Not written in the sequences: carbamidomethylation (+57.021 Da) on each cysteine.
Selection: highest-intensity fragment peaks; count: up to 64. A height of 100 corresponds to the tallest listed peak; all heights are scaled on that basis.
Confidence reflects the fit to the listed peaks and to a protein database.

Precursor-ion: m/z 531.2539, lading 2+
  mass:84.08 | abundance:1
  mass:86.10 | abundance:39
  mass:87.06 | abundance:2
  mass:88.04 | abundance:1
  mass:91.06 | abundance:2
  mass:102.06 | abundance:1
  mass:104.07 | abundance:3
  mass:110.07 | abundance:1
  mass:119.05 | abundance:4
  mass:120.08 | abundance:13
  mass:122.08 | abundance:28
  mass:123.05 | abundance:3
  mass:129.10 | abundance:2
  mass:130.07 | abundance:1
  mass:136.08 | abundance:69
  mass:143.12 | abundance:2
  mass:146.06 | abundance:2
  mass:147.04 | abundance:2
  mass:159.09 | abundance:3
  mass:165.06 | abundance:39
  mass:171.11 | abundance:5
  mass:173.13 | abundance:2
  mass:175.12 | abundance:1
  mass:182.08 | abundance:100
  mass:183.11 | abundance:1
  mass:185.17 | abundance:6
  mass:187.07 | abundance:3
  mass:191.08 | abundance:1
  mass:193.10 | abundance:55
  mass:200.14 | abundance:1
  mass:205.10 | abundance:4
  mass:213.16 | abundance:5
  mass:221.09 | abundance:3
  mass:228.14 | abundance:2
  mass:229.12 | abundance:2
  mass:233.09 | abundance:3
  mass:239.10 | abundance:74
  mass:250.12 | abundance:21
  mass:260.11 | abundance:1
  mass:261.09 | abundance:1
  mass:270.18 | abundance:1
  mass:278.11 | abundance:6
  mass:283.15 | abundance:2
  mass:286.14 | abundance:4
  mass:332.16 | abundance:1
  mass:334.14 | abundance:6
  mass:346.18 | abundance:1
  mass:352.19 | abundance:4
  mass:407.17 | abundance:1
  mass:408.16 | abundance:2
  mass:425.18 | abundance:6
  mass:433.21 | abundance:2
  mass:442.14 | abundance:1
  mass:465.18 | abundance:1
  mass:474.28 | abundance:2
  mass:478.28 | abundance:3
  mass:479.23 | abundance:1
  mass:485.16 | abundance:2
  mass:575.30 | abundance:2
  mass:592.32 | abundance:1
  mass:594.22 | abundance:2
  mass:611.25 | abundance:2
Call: NYFGEVLGY
Conf.: secure, 99%
Alternatives: none
Mods: none; Theoretical neutral mass: 1060.4866 Da; Share of listed intensity explained: 69%; Measured neutral mass: 1060.493 Da
Peak assignments:
182.08 y1
239.10 y2
352.19 y3
278.11 b2
425.18 b3
611.25 b5
221.09 y2-H2O
260.11 b2-H2O
261.09 b2-NH3
407.17 b3-H2O
408.16 b3-NH3
465.18 b4-NH3
594.22 b5-NH3
87.06 a1
250.12 a2
143.12 LG-CO internal
171.11 LG internal
185.17 VL-CO internal
187.07 GE internal
205.10 FG internal
213.16 VL internal
229.12 EV internal
270.18 VLG internal
286.14 GEV internal
334.14 FGE internal
433.21 FGEV internal
86.10 imm L/I
102.06 imm E
120.08 imm F
136.08 imm Y

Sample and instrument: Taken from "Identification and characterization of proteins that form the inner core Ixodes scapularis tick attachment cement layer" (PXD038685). The study's record names Ixodes scapularis and Oryctolagus cuniculus. The sample: extract: urea protein extract, trypsin digest. The proteins had been digested by trypsin. Instrument = Q Exactive HF.